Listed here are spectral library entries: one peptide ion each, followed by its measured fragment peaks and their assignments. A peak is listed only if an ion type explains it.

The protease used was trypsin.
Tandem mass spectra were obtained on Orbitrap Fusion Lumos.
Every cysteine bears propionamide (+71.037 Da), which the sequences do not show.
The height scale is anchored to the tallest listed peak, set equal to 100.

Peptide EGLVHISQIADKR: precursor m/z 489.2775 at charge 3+
```
175.1193 18.8 [y(1)+]
303.2148 100.0 [y(2)+]
418.2420 21.3 [y(3)+]
518.2711 28.6 [b(5)-H2O+]
534.3019 14.6 [y(9)++]
602.3621 25.5 [y(5)+]
631.3553 16.8 [b(6)-H2O+]
718.3873 16.0 [b(7)-H2O+]
846.4444 18.7 [b(8)-H2O+]
```
Conf.: very high, 98%